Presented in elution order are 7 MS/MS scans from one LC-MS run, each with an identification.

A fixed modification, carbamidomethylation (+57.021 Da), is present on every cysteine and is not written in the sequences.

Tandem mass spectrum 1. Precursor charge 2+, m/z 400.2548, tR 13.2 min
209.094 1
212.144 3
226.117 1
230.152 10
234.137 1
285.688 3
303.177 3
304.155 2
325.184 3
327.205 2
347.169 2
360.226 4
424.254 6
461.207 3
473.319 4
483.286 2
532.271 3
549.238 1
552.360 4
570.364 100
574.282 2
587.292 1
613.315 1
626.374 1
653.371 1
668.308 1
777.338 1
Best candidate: TKPLGGVK (0.90)
Backbone bonds with an ion: 3 of 7
Order taken from the database: T1-K2, G5-K8
Peak assignments: b2-H2O (212.144), b2 (230.152), y6++ (285.688), b3 (327.205), y4 (360.226), y5 (473.319), y6 (570.364)

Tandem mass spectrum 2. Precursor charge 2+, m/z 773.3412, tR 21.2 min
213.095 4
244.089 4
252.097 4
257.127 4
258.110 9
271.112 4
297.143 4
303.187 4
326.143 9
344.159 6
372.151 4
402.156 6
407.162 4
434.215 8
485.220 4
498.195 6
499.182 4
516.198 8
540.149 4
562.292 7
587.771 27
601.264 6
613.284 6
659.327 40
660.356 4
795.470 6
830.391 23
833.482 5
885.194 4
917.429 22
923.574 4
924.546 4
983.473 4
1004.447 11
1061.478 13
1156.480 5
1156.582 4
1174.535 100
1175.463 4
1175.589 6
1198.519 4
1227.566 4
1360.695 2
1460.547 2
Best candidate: GEGGSPGSSGNPGAMGAR (0.90)
Backbone bonds with an ion: 7 of 17
Order taken from the database: G1-G3, G4-P6, G10-N11, P12-A14, M15-R18
Peak assignments: b3 (244.089), internal GNPG (326.143), y4 (434.215), internal PGAMGA (485.220), y7 (659.327), y9 (830.391), y10 (917.429), y11 (1004.447), y12 (1061.478), y14-H2O (1227.566)

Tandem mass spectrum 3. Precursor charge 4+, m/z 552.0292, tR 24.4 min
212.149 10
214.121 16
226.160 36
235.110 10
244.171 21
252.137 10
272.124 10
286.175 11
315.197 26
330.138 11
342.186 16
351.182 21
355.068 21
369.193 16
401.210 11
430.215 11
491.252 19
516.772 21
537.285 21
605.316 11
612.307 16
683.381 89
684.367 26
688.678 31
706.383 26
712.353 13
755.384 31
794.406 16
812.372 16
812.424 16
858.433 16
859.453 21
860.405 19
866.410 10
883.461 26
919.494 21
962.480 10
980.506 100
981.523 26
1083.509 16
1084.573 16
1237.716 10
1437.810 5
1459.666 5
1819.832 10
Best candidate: AAAAEEPKAEEKPAEPAAEAPK (0.90)
Backbone bonds with an ion: 6 of 21
Order taken from the database: A4-K12, P16-A20, P21-K22
Peak assignments: b3 (214.121), y2 (244.171), y7 (683.381), y8-H2O (794.406), y8 (812.424), y9 (883.461), y10 (980.506)

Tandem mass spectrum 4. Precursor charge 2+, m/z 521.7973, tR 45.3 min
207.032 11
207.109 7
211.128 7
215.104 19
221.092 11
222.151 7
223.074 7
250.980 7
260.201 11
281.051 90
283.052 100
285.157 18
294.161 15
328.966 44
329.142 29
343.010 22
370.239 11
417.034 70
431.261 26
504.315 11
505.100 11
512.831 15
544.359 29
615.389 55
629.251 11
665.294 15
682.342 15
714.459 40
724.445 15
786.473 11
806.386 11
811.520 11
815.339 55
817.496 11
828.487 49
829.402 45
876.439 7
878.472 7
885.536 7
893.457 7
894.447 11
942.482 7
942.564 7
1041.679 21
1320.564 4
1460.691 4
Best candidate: DVNVAIGNIK (0.99)
Backbone bonds with an ion: 6 of 9
Organism: Oncorhynchus mykiss
Order taken from the database: D1-V2, G7-N8, I9-K10
Peak assignments: b2 (215.104), y2 (260.201), internal NVA (285.157), b3 (329.142), y4 (431.261), y5 (544.359), y6 (615.389), y7 (714.459), y8 (828.487), b9-H2O (878.472)

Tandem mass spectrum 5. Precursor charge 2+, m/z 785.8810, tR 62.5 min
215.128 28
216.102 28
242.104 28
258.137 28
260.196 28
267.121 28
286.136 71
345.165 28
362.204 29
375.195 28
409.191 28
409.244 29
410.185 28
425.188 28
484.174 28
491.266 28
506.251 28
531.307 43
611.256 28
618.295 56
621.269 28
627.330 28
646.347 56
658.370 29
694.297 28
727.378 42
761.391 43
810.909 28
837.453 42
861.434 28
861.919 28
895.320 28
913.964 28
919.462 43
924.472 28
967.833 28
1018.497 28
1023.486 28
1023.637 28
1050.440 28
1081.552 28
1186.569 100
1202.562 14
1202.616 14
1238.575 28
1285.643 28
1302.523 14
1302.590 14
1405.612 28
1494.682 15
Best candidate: DGIVYVYDDAEALK (0.90)
Backbone bonds with an ion: 6 of 13
Order taken from the database: D1-I3, V6-D8, A10-A12, L13-K14
Peak assignments: y2 (260.196), b3 (286.136), internal VYV (362.204), y5 (531.307), y6 (646.347), y9 (1023.486), y10 (1186.569), y11 (1285.643)

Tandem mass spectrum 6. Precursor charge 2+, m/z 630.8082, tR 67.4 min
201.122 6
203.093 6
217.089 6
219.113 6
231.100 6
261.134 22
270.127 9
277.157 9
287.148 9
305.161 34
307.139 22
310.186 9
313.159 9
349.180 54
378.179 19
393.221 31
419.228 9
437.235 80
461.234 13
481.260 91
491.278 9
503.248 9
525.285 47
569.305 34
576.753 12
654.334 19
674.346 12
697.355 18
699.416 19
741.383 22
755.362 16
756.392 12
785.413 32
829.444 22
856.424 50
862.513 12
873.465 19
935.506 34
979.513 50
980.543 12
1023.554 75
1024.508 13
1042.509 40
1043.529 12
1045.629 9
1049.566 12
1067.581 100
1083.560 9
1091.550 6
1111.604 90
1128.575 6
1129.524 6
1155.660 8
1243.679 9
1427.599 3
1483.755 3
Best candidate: AFWTTYLACK (0.90)
Backbone bonds with an ion: 6 of 9
Order taken from the database: A1-F2, Y6-L7, C9-K10
Peak assignments: b2 (219.113), y2 (307.139), y3 (378.179), y5 (654.334), y6 (755.362), y7 (856.424), y8-H2O (1024.508), y8 (1042.509)

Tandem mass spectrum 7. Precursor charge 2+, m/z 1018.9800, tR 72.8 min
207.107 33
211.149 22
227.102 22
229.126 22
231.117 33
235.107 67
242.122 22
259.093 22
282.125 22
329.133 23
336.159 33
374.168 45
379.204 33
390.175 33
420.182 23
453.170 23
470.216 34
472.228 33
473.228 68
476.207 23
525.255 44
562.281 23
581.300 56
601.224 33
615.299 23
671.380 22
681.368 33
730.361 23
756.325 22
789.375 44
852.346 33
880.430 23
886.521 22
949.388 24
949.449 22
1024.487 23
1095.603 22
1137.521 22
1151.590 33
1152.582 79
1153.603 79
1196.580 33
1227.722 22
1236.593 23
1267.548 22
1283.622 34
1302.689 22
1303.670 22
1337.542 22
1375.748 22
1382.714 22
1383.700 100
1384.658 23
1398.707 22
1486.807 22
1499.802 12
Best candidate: SFTTSMTEPEFVVTDFAK (0.90)
Backbone bonds with an ion: 5 of 17
Order taken from the database: S1-F2, T4-T7, P9-V13, T14-K18
Peak assignments: b2 (235.107), b3 (336.159), y5 (581.300), b7 (756.325), y10 (1152.582)

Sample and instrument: Sample from Oncorhynchus mykiss. Experimental condition: material: posterior intestinal mucosa; treatment: mock exposure (sterile tryptic soya broth); time: 3 days post exposure; extract: FASP tryptic digest. Proteins were subjected to digestion with trypsin. Acquisition instrument: TripleTOF 5600.